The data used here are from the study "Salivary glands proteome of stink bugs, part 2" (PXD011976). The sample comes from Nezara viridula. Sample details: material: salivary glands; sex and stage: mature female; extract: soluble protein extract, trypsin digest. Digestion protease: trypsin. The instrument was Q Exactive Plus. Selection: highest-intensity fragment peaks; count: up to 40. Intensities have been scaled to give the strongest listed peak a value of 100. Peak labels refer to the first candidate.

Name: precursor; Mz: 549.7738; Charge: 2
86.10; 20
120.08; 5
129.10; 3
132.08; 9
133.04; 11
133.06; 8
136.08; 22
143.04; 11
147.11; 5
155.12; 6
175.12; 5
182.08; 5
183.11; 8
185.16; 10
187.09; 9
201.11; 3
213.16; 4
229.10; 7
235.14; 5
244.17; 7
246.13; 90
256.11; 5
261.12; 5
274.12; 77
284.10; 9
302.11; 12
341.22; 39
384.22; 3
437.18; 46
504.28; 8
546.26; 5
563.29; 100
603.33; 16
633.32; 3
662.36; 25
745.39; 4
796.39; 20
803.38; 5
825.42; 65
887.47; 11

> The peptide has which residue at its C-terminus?
Arginine (R).

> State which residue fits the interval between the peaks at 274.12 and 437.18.
Gap 163.06: tyrosine (Y), residue mass 163.06.

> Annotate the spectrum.
y5 at 563.29, a2 at 246.13, b2 at 274.12, y7 at 825.42, b3 at 437.18, y6 at 662.36, Imm-Y at 136.08, Imm-L/I at 86.10, a1 at 133.04, b2-H2O at 256.11, y5-NH3 at 546.26, y1 at 175.12, internal PY at 261.12

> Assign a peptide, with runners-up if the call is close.
C[+57.0215]LYVPYAGR
Confidence in the match: 99%
Probable co-eluting peptide: DWYEYPPK, 2+, precursor 549.25. Ions: y1 at 147.11, y2 at 244.17, b2 at 302.11, y3 at 341.22, y4 at 504.28, y5 at 633.32, y6 at 796.39